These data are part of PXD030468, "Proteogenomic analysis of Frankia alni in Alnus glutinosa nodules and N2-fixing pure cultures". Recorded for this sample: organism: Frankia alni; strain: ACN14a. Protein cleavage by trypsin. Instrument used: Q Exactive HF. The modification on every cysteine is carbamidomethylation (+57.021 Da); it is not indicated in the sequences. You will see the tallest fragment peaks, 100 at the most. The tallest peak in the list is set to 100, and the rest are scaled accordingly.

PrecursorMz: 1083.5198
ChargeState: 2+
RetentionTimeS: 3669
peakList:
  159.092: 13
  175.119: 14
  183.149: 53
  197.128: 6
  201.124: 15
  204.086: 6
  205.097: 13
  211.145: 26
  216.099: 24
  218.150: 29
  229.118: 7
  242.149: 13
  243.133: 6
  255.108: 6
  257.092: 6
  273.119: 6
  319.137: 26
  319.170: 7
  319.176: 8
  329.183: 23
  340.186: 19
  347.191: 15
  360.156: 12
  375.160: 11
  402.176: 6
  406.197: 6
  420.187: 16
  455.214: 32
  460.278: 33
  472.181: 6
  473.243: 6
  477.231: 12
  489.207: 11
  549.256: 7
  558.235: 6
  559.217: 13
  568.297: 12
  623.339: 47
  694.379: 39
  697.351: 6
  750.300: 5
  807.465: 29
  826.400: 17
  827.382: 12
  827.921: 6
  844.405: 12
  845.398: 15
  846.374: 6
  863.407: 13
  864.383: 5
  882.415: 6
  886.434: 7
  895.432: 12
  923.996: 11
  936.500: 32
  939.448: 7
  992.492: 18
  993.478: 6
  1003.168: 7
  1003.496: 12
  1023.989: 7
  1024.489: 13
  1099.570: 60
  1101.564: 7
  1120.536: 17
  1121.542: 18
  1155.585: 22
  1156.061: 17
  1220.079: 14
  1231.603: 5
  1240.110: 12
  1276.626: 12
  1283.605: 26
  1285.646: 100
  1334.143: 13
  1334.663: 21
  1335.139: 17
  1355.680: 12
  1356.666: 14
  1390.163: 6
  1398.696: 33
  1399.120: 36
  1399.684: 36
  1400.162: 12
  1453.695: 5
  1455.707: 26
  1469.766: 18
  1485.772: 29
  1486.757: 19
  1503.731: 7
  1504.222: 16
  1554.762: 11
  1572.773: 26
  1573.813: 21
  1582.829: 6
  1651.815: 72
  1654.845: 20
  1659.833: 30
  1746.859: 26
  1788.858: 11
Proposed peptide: FGNTSSSSIWYELAYIEAK (0.35); FGNTSSSSIWYELAYLEAK (0.30); FGNTSSSSLWYELAYIEAK (0.30)
Leucine and isoleucine cannot be told apart here.
Observed mass: 2165.025 Da
Marked peaks, assuming the first: 159.092: immonium W, 201.124: y2-NH3, 205.097: b2, 218.150: y2, 255.108: int GNT-H2O, 273.119: int GNT, 319.137: b3, 329.183: y3-H2O, 347.191: y3, 402.176: b4-H2O, 406.197: int YEL, 420.187: b4, 460.278: y4, 477.231: int YELA, 489.207: b5-H2O, 623.339: y5, 694.379: y6, 750.300: b8-H2O, 807.465: y7, 864.383: b9-NH3, 936.500: y8, 1099.570: y9, 1285.646: y10, 1485.772: y12, 1554.762: y13-H2O, 1572.773: y13, 1659.833: y14, 1746.859: y15